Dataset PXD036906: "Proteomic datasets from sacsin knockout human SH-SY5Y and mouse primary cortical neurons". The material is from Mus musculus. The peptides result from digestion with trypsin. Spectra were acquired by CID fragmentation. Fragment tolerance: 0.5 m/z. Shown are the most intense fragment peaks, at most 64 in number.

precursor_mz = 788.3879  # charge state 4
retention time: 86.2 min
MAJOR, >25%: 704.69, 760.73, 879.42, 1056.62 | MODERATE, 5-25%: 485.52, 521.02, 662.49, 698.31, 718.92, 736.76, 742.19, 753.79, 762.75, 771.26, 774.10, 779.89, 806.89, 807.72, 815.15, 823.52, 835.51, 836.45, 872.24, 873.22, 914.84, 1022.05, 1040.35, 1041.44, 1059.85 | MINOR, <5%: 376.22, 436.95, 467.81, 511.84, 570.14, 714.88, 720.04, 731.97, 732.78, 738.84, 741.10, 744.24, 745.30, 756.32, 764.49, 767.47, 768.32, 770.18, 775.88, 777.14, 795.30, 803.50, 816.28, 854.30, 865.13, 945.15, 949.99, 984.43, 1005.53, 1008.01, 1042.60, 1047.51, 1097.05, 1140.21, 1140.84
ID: [+229.1629]-AQEADAGPAPWASGPNAAC[+57.0215]ELVLTTMHR [90%]
Modifications: a TMT 6/10/11-plex tag on the N-terminus and carbamidomethylation on C19; Chemical formula: C132[13C]4H213N38[15N]O43S2; Calculated monoisotopic mass: 3149.5225 Da; Precursor mass error: -0.0 ppm; Bond coverage: 7 of 27; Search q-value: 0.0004; Protein match: Rab11 family-interacting protein 5 (Rab11fip5, Q8R361); Location: 88-115; Precursor neutral mass: 3149.522 Da; Order not shown by the fragments: A1-D5, A6-G7, P8-A9, P10-W11, P15-R28
Ions assigned: 704.69 -> y19^3, 760.73 -> y21^3 or b14-H2O^2, 879.42 -> y16^2, 1040.35 -> b9, 521.02 -> b9^2, 485.52 -> b8^2 or y8^2, 1041.44 -> b9+i, 835.51 -> y15^2, 914.84 -> y17^2, 872.24 -> b7, 806.89 -> y14^2, 873.22 -> b7+i, 744.24 -> b5, 1140.21 -> y21^2, 745.30 -> b5+i